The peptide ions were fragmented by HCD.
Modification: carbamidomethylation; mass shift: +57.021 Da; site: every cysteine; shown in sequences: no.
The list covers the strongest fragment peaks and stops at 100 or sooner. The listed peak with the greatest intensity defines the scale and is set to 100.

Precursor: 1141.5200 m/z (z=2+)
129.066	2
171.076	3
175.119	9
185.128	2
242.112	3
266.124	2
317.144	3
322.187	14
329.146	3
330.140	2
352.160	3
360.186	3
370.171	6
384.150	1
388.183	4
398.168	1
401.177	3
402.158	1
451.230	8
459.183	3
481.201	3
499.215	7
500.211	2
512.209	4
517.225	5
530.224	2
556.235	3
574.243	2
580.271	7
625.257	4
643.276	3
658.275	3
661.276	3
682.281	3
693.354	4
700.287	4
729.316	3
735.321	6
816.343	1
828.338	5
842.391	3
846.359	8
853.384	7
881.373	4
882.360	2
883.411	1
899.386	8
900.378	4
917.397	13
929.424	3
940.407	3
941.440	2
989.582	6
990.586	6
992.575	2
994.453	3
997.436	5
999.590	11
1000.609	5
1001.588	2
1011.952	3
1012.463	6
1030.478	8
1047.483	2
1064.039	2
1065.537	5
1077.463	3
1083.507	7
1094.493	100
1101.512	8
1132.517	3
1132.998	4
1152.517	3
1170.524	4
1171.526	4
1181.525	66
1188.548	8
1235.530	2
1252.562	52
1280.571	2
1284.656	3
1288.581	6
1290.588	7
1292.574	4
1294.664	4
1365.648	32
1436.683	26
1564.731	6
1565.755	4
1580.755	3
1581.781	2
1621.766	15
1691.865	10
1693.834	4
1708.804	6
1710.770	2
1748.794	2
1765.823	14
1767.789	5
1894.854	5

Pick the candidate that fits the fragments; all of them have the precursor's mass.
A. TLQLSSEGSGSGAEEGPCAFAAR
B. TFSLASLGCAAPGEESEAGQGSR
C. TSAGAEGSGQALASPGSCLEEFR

TSAGAEGSGQALASPGSCLEEFR, choice C.

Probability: 99%
Assigned peaks: 1094.493 is y9, 1181.525 is y10, 1252.562 is y11, 1365.648 is y12, 1436.683 is y13, 1621.766 is y15, 1765.823 is y17, 322.187 is y2, 917.397 is b11, 175.119 is y1, 451.230 is y3, 1030.478 is b12, 1101.512 is b13, 1188.548 is b14, 899.386 is b11-H2O, 846.359 is b10, 1083.507 is b13-H2O, 499.215 is b6-H2O, 853.384 is y6, 580.271 is y4, 1708.804 is y16, 1012.463 is b12-H2O, 1564.731 is y14, 370.171 is b5-H2O, 997.436 is y8, 517.225 is b6, 1894.854 is y18, 828.338 is b10-H2O, 700.287 is b9-H2O, 388.183 is b5, 900.378 is b11-NH3, 1171.526 is b14-NH3, 693.354 is y5, 1170.524 is b14-H2O, 1132.998 is precursor-NH3²⁺, 643.276 is b8-H2O, 661.276 is b8, 1077.463 is y9-NH3, 940.407 is y7, 360.186 is a5, 556.235 is b7-H2O, 242.112 is b3-H2O, 317.144 is b4, 1132.517 is precursor-H2O²⁺, 1011.952 is y20²⁺, 329.146 is int. AGAE, 171.076 is b2-H2O, 1047.483 is y21²⁺, 574.243 is b7, 1235.530 is y11-NH3, 1748.794 is y17-NH3, 185.128 is int. AL, 129.066 is int. AG, 330.140 is int. GSGQ, 883.411 is y17²⁺